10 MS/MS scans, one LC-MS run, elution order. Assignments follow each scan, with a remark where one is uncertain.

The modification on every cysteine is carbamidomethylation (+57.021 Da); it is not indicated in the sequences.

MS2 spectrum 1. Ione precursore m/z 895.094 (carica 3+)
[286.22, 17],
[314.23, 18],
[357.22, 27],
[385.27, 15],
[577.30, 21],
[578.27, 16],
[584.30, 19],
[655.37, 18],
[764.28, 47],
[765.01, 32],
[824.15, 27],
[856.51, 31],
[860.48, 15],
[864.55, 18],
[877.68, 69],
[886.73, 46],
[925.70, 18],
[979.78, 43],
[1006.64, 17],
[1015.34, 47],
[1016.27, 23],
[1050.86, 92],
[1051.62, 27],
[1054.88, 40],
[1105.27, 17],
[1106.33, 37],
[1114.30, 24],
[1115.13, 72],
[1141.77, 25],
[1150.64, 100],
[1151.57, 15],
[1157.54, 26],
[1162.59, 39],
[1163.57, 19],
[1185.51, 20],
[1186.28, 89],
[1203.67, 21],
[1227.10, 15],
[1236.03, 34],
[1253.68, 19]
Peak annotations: 286.22: a3 | 314.23: b3 | 357.22: a4 | 385.27: b4 | 577.30: y5 | 584.30: b6 | 655.37: b7 | 764.28: y14^2 | 824.15: y24^3 | 864.55: y8 | 979.78: y18^2 | 1015.34: y19^2 | 1050.86: y20^2 | 1114.30: y21^2 | 1185.51: y23^2 or y11-18 | 1203.67: y11
Rank 1: VDVAAQAASEVDRPAHTTGN(+0.98)DTDKDV
Assignment confidence: 0.35

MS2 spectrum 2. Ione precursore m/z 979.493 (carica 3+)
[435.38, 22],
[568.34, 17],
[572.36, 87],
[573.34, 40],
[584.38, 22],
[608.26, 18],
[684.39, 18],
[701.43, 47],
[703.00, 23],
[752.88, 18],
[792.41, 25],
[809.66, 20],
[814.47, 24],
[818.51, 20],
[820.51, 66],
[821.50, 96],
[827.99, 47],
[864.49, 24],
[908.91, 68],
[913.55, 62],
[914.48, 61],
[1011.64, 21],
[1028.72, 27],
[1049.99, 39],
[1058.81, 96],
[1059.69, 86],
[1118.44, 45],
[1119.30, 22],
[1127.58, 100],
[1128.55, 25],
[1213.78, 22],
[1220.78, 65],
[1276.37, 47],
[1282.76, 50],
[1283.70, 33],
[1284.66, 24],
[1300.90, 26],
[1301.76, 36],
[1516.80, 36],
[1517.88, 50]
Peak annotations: 435.38: y3 | 572.36: y4 | 573.34: y4 iso1 | 684.39: y5-17 | 701.43: y5 | 809.66: b14-18^2 | 814.47: y6 | 818.51: b14^2 | 820.51: b7 | 827.99: y14^2 | 908.91: y23^3 | 913.55: y7 | 1011.64: y8-17 | 1028.72: y8 | 1118.44: b20^2 | 1127.58: y19^2 | 1220.78: y20^2 | 1282.76: b11 | 1283.70: b11 iso1 | 1301.76: y11 | 1517.88: y13
Rank 1: LVGVQWHPEVHHSESGQ(+0.98)DVLEHFLR
Assignment confidence: 0.80

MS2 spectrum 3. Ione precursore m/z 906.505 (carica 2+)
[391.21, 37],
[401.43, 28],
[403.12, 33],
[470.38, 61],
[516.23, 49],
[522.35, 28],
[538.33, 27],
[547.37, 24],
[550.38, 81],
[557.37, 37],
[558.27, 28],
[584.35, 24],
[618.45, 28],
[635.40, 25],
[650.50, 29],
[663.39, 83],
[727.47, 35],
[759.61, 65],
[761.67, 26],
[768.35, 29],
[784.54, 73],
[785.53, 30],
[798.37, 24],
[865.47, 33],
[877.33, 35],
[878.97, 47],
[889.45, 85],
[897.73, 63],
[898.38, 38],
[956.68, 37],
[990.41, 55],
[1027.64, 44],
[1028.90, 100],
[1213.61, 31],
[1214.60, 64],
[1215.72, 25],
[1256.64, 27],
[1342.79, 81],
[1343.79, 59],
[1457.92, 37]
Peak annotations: 401.43: y3 | 470.38: b4 | 557.37: y5 | 768.35: b7-17 | 784.54: y7 | 897.73: precursor-18^2 | 898.38: precursor-17^2 | 956.68: y9 | 1027.64: y10 | 1213.61: y12 | 1342.79: y13 | 1343.79: y13 iso1 | 1457.92: y14
Rank 1: KILDEGQ(+0.98)AGDNIGVLLR
Assignment confidence: 0.85
Mods: deamidation on Q7
From protein: Elongation factor Tu (tuf, U1G9Y4)
Organism: Cutibacterium granulosum

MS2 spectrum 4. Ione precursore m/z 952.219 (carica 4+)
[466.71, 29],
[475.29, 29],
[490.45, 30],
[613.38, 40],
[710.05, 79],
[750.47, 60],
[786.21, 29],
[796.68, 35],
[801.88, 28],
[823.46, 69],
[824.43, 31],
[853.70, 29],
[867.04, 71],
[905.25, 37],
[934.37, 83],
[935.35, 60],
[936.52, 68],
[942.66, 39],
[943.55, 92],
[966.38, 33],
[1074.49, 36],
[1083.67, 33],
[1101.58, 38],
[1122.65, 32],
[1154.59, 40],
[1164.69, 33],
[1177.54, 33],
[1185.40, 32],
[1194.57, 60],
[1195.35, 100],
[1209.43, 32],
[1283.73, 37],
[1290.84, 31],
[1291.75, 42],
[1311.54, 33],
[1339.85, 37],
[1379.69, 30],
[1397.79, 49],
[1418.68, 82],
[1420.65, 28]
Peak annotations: 710.05: y13^2 | 823.46: y7 | 824.43: y7 iso1 | 936.52: y8 | 966.38: y19^2 | 1122.65: y10 | 1194.57: b23^2 or y34^3 | 1418.68: y13
Rank 1: KPLRTPDGENLPHSAFDAADLAAPQAN(+0.98)ALSFDNQGR
Assignment confidence: 0.20
Close rivals: KPLRTPDGENLPHSAFDAADLAAPQANALSFDN(+0.98)QGR, probability 0.20; KPLRTPDGENLPHSAFDAADLAAPQANALSFDNQ(+0.98)GR, probability 0.10; KPLRTPDGENLPHSAFDAADLAAPQ(+0.98)ANALSFDNQGR, probability 0.05

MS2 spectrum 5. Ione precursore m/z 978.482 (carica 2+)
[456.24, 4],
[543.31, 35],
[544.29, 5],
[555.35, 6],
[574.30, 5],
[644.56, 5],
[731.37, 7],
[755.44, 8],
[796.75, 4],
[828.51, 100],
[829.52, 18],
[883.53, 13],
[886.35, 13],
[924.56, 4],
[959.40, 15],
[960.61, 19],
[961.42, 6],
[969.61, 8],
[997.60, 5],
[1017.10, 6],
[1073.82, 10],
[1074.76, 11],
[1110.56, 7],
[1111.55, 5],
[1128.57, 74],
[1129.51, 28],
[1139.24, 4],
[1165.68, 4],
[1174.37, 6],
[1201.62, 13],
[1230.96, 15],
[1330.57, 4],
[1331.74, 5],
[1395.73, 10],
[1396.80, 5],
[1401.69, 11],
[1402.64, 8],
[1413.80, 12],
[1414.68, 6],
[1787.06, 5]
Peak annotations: 456.24: b5 | 543.31: y5 | 544.29: y5 iso1 | 555.35: b6 | 644.56: y6 | 731.37: y7 | 755.44: b8 | 828.51: y8 | 829.52: y8 iso1 | 883.53: b10 | 959.40: y9 | 969.61: precursor-18^2 | 997.60: b11 | 1110.56: b12-18 | 1128.57: b12 | 1129.51: b12 iso1 | 1201.62: y12 | 1330.57: y13 | 1395.73: b15-18 | 1401.69: y14 | 1402.64: y14 iso1 | 1413.80: b15 | 1414.68: b15 iso1
Rank 1: N(+0.98)GVIAVAEGANMPSTPEAAR
Assignment confidence: 0.95
Mods: deamidation on N1

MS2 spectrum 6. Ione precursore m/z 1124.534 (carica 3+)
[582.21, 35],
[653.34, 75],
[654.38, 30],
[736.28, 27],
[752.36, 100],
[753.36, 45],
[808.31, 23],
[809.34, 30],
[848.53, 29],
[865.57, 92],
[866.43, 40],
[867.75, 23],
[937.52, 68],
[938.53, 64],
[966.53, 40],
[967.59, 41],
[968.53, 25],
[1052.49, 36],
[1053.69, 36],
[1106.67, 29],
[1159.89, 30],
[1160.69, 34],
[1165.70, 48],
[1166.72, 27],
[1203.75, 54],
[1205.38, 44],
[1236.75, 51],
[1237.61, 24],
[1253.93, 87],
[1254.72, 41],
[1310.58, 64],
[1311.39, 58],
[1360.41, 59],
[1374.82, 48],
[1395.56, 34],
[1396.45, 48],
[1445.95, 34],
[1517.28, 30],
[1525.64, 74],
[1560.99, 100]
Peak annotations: 582.21: b5 | 653.34: b6 | 654.38: b6 iso1 | 752.36: b7 | 753.36: b7 iso1 | 808.31: y8 or y15^2 | 848.53: b8-17 | 865.57: b8 | 866.43: b8 iso1 | 937.52: y9 | 966.53: b9 | 1052.49: y10 | 1165.70: y11 | 1166.72: y11 iso1 | 1203.75: y22^2 | 1236.75: y12 | 1237.61: y12 iso1 | 1253.93: y23^2 | 1310.58: y24^2 | 1360.41: y25^2 | 1395.56: y26^2 | 1525.64: y28^2 | 1560.99: y29^2
Rank 1: NHACVAVLTSPAQYEDLQ(+0.98)HALDEGGFTAAER
Assignment confidence: 0.35
Close rivals: NHACVAVLTSPAQ(+0.98)YEDLQHALDEGGFTAAER, probability 0.30

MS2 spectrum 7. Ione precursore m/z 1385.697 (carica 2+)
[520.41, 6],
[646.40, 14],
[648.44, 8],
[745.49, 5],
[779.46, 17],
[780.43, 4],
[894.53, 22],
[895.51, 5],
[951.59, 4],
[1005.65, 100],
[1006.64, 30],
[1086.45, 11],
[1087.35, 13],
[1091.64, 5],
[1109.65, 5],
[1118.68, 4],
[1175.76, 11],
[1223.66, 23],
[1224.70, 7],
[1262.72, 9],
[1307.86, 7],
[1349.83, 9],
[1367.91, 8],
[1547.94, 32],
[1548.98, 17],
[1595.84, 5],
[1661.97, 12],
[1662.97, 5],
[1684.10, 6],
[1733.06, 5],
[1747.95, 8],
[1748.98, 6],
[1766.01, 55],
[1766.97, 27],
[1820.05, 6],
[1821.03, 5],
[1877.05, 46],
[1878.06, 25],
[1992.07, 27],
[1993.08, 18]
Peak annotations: 520.41: b5 | 646.40: y6 | 648.44: b6 | 745.49: y7 | 779.46: b7 | 780.43: b7 iso1 | 894.53: b8 | 895.51: b8 iso1 | 951.59: b9 | 1005.65: y9 | 1006.64: y9 iso1 | 1091.64: b11-18 | 1109.65: b11 | 1118.68: y10 | 1175.76: y11 | 1223.66: b12 | 1224.70: b12 iso1 | 1262.72: y12 | 1307.86: y25^2 | 1349.83: y13 | 1547.94: y15 | 1548.98: y15 iso1 | 1595.84: b16 | 1661.97: y16 | 1662.97: y16 iso1 | 1733.06: y17 | 1747.95: b18-18 | 1766.01: b18 | 1766.97: b18 iso1 | 1820.05: y18 | 1821.03: y18 iso1 | 1877.05: y19 | 1878.06: y19 iso1 | 1992.07: y20 | 1993.08: y20 iso1
Rank 1: GVHILQMN(+0.98)GSANPTSSGIPYVGEITAR
Assignment confidence: 0.98
Mods: deamidation on N8

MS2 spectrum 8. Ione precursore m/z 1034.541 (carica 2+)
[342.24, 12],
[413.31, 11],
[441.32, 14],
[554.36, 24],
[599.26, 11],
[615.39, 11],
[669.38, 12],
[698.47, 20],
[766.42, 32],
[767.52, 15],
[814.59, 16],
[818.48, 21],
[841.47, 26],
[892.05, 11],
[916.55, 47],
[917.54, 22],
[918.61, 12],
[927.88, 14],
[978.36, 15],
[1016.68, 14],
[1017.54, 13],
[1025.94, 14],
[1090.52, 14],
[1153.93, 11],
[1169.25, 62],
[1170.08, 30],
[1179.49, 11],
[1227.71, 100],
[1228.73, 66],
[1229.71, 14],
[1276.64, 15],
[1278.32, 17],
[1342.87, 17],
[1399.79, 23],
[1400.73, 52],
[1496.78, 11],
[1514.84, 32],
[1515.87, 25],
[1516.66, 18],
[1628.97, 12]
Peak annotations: 413.31: a4 | 441.32: b4 | 554.36: b5 | 669.38: b6 | 698.47: y6 | 814.59: y15^2 | 841.47: b8 | 916.55: y8 | 917.54: y8 iso1 | 927.88: y17^2 | 1227.71: y11 | 1228.73: y11 iso1 | 1342.87: y12 | 1399.79: y13 | 1496.78: y14-18 | 1514.84: y14 | 1515.87: y14 iso1
Rank 1: VDILLN(+0.98)GDPVDAFSSIVHR
Assignment confidence: 0.90
Mods: deamidation on N6
From protein: Elongation factor 4 (lepA, U1FA64)
Organism: Cutibacterium granulosum

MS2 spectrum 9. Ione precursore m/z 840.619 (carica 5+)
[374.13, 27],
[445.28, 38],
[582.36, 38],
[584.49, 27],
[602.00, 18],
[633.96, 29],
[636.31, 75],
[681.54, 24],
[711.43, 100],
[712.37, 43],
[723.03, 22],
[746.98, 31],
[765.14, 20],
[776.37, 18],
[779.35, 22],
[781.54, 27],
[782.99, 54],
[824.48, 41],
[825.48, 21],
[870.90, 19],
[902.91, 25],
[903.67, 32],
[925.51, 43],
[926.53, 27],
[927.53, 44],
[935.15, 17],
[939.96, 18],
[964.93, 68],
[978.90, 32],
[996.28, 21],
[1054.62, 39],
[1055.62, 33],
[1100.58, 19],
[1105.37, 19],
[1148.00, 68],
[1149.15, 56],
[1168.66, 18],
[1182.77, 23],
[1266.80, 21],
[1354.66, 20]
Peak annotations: 374.13: y3 | 445.28: y4 | 582.36: y5 | 584.49: y10^2 | 633.96: y11^2 | 711.43: y6 | 712.37: y6 iso1 | 779.35: b7 | 824.48: y7 | 825.48: y7 iso1 | 925.51: y8 | 926.53: y8 iso1 | 927.53: y26^3 | 978.90: b27^3 | 996.28: y19^2 | 1054.62: y9 | 1055.62: y9 iso1 | 1105.37: b19^2 | 1148.00: y22^2 | 1266.80: y11
Rank 1: NDDPEHASRPWDVDRN(+0.98)GFVLGEGAAILVLETLEHAQAR
Assignment confidence: 0.30
Close rivals: N(+0.98)DDPEHASRPWDVDRNGFVLGEGAAILVLETLEHAQAR, probability 0.05

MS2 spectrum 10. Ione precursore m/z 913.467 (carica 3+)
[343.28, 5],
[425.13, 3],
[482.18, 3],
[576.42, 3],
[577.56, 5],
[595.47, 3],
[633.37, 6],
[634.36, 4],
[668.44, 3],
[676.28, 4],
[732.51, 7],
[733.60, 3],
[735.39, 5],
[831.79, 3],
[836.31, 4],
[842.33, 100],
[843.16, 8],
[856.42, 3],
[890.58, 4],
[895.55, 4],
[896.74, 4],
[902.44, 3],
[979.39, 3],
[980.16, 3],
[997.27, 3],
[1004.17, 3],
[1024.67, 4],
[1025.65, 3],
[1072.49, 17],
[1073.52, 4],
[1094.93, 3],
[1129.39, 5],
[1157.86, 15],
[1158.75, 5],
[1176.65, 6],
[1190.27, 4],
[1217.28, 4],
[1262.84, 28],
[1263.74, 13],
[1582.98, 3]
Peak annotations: 425.13: b4 | 482.18: b5 | 595.47: b6 | 633.37: y5 | 735.39: y13^2 | 842.33: y23^3 | 895.55: b8 | 979.39: y18^2 | 1004.17: b19^2 | 1072.49: y19^2 or y9-17 | 1129.39: y20^2 | 1157.86: y21^2 | 1217.28: b23^2 | 1262.84: y23^2
Rank 1: LTPLGLWNAMATGHDAEQ(+0.98)VVDVLMR
Assignment confidence: 0.35
Close rivals: LTPLGLWN(+0.98)AMATGHDAEQVVDVLMR, probability 0.25

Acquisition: Biological source: Cutibacterium granulosum DSM 20700. Enzyme: trypsin. Instrument: Orbitrap Fusion Lumos (fragmentation by CID). MS2 resolution: low (0.5 m/z tolerance).